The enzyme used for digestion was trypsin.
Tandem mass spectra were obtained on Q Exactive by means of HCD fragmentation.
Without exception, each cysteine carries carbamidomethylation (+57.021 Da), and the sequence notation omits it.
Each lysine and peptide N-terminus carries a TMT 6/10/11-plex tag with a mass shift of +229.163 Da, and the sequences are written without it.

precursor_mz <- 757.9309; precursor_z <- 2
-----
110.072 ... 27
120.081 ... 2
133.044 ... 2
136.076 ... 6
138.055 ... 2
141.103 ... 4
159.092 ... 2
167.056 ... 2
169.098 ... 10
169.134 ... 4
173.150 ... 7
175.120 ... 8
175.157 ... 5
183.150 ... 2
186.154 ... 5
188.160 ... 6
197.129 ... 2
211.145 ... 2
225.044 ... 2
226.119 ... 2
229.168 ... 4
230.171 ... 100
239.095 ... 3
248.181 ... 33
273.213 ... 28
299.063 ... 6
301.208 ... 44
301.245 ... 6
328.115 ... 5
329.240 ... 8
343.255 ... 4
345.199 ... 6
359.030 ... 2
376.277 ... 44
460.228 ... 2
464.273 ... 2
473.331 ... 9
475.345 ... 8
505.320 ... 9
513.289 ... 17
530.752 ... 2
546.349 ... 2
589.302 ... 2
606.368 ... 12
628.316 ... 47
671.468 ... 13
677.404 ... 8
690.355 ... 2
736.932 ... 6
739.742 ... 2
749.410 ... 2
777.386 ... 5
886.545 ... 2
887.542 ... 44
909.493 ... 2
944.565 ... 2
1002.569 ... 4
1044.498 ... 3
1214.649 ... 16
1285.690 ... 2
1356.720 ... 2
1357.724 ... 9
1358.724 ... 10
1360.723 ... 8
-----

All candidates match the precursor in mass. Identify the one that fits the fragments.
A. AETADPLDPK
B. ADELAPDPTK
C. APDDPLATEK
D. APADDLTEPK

The answer is C. Ion matches (b and y): 4 for A, 3 for B, 11 for C and 4 for D.

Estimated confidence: 0.99
Interpreted peaks: 183.150 int PL-CO, 211.145 int PL, 230.171 cleaved tag, 273.213 a1, 301.208 b1, 328.115 int PDD, 376.277 y1, 505.320 y2, 513.289 b3, 606.368 y3, 628.316 b4, 677.404 y4, 749.410 p-NH3++, 887.542 y6, 909.493 b7, 1002.569 y7, 1214.649 y9